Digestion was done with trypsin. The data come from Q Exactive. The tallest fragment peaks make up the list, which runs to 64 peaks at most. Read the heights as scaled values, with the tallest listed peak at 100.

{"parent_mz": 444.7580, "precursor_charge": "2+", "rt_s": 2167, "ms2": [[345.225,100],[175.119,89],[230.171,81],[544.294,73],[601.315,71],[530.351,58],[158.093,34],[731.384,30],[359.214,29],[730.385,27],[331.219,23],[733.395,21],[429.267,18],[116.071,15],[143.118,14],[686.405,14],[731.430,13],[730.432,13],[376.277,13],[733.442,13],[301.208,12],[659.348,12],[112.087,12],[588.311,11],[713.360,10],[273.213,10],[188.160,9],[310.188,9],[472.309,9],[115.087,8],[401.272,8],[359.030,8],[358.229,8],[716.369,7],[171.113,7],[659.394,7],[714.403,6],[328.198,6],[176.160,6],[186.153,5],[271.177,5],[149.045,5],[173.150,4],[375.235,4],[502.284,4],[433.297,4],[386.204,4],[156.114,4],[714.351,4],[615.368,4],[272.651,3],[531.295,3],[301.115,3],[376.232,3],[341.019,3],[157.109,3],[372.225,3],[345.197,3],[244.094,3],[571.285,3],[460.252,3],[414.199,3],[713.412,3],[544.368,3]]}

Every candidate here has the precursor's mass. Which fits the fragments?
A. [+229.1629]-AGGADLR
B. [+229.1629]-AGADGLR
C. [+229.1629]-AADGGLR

Option B.

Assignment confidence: confident
Assigned peaks:
m/z 112.09: immonium R-NH3
m/z 143.12: internal GL-CO
m/z 157.11: y1-H2O
m/z 158.09: y1-NH3
m/z 171.11: internal GL
m/z 175.12: y1
m/z 230.17: cleaved tag
m/z 244.09: internal GAD
m/z 271.18: y2-NH3
m/z 273.21: a1
m/z 301.12: internal GADG
m/z 301.21: b1
m/z 328.20: y3-NH3
m/z 345.23: y3
m/z 358.23: b2
m/z 401.27: a3
m/z 429.27: b3
m/z 460.25: y4
m/z 531.30: y5
m/z 544.29: b4
m/z 571.29: y6-NH3
m/z 588.31: y6
m/z 601.32: b5
m/z 686.41: a6
m/z 714.40: b6